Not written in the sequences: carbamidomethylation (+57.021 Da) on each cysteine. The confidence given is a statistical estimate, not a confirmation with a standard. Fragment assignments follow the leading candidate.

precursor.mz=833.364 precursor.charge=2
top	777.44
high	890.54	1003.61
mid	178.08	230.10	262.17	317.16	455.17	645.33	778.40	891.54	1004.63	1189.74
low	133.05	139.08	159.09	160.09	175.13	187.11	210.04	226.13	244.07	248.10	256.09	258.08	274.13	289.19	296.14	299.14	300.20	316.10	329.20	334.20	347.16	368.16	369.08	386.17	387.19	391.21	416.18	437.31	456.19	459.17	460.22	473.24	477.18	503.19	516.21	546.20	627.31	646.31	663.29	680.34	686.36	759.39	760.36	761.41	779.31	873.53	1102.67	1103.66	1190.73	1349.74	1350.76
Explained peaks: y1+ +R = 175.13, y2+ +S = 262.17, y3+ +E = 391.21, y5+ +CE = 680.34, y6+ +P = 777.44, y7+ +L = 890.54, y8+ +L = 1003.61, y9+ +V = 1102.67, y10+ +S = 1189.74, y11+ +C = 1349.74, b2+ +(carb)-GE = 230.10, b3+ +S = 317.16, b4+ +C = 477.18, y6-NH3+ = 760.36, y7-NH3+ = 873.53, b3-H2O+ = 299.14, b4-H2O+ = 459.17, b5-H2O+ = 546.20, b6-H2O+ = 645.33, a3+ = 289.19, b4-H2O+ M+1 = 460.22, b6-H2O+ M+1 = 646.31, y6-NH3+ M+1 = 761.41, y6+ M+1 = 778.40, y7+ M+1 = 891.54, y8+ M+1 = 1004.63, y9+ M+1 = 1103.66, y10+ M+1 = 1190.73, y11+ M+1 = 1350.76
Leading candidate: (carb)-GESCSVLLPCEESR (highly likely)
Mods: carbamylation on the N-terminus; Calculated monoisotopic mass: 1664.7134 Da; Bonds covered: 11 of 13; Stretches of unproven order: G1-E2, C10-E11

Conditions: The digestion used trypsin. Precursors were fragmented using HCD. Expect fragment mass errors of up to 0.5 m/z.